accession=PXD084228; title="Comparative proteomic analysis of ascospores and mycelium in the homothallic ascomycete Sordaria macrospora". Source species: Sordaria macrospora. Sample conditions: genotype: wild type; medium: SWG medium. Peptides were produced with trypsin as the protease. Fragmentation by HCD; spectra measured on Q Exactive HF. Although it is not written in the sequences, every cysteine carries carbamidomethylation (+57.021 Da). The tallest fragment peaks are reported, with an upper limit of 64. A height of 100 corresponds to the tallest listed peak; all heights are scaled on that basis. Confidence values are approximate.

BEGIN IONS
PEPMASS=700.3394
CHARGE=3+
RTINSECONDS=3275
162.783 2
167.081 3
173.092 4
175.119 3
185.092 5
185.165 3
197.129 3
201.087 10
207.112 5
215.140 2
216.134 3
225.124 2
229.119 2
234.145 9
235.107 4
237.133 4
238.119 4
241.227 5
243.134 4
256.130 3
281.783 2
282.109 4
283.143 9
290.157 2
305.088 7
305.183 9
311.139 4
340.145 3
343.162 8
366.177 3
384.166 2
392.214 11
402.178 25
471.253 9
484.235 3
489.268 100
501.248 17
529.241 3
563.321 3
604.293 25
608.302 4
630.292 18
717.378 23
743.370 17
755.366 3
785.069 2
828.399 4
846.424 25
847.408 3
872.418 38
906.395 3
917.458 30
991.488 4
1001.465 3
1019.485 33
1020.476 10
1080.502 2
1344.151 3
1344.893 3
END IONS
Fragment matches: y2 +SK = 234.145, y3 +A = 305.183, y4 +S = 392.214, y5 +P = 489.268, y6 +D = 604.293, y7 +I = 717.378, y8 +E = 846.424, y9 +A = 917.458, b3 +TYH = 402.178, b4 +V = 501.248, b5 +E = 630.292, b6 +L = 743.370, b7 +E = 872.418, b8 +F = 1019.485, y2-H2O = 216.134, y5-H2O = 471.253, b3-H2O = 384.166, b8-H2O = 1001.465, a8 = 991.488, PS-H2O internal = 167.081, AE-CO internal = 173.092, PS internal = 185.092, AE internal = 201.087, YA-CO internal = 207.112, EL-CO internal = 215.140, EL-H2O internal = 225.124, VE internal = 229.119, YA internal = 235.107, HV internal = 237.133, PSA-H2O internal = 238.119, EL internal = 243.134, PSA internal = 256.130, FY-CO internal = 283.143, FY internal = 311.139, PSAS internal = 343.162, HVE internal = 366.177, YHVE internal = 529.241
Rank 1: TYHVELEFYAEIDPSASK
P(correct): 0.99
Could also be: none
PTMs: none
Precursor error: +3.3 ppm
Bonds covered: 14 of 17
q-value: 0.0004
Taxon: Sordaria macrospora
Precursor neutral mass: 2097.996 Da
Residues whose order the peaks leave open: T1-H3, S17-K18